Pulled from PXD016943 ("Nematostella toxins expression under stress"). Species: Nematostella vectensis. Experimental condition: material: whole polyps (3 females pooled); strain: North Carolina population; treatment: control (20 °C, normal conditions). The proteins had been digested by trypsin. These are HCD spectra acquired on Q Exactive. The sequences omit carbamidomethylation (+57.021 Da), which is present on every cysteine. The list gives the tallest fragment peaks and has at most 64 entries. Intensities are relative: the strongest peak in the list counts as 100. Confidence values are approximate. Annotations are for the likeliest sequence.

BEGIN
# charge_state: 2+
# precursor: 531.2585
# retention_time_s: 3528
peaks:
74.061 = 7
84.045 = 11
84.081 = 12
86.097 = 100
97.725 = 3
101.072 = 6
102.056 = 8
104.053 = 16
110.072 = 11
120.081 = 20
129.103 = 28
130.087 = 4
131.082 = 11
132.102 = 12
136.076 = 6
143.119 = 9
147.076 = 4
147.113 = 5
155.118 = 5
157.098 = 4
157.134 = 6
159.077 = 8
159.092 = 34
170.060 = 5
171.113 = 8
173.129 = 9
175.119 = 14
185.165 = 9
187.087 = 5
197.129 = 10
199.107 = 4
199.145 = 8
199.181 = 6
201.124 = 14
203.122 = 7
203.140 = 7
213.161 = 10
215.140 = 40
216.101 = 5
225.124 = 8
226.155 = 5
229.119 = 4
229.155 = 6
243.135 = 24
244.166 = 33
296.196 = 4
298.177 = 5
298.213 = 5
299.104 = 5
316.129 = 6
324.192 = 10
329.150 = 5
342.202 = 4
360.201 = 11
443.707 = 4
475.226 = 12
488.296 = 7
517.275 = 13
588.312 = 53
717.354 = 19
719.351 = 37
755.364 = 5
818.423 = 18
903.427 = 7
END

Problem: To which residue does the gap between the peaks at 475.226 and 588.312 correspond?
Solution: Gap 113.086: leucine or isoleucine (L/I), residue mass 113.084.

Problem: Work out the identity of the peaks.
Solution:
84.045,immonium E-H2O
86.097,immonium L/I
101.072,immonium Q
102.056,immonium E
131.082,a2
159.077,b2
159.092,immonium W
175.119,y1
360.201,y3
443.707,y7-NH3++
475.226,y4
588.312,y5
717.354,y6
903.427,y7

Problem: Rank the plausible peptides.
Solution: SAWEIDQGR - 99%

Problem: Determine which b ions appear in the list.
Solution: b2.

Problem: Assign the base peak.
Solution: The m/z 86.097 peak is immonium L/I, meaning the immonium ion of leucine or isoleucine.

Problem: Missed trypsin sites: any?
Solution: No missed sites.

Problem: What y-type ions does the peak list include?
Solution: y1, y3, y4, y5, y6 and y7.